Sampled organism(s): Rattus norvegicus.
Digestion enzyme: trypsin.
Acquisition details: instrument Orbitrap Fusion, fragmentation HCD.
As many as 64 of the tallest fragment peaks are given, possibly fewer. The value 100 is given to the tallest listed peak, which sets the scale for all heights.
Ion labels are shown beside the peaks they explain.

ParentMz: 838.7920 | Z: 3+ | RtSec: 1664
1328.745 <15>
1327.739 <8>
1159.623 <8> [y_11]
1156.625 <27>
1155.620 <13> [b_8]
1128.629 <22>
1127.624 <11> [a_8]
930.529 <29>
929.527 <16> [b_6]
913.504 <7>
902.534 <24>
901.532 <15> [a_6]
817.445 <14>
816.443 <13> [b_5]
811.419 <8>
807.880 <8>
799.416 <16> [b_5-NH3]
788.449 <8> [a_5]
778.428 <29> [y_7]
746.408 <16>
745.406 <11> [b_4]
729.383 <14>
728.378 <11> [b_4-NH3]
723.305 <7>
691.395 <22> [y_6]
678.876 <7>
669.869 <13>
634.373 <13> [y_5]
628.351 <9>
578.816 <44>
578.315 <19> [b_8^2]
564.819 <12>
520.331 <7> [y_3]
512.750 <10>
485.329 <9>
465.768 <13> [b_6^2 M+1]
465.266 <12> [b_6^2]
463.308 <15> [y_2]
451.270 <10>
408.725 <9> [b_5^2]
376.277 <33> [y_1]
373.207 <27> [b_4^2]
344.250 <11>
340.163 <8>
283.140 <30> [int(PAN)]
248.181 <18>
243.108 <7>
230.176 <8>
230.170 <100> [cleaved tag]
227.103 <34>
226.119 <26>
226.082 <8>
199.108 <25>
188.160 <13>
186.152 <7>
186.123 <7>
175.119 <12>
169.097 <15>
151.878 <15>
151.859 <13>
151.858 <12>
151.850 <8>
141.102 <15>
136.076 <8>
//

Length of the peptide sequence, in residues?
21 residues long.

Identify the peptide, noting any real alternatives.
(tmt)-RTEEALPEVTPANVSGGGGSK(tmt) 0.99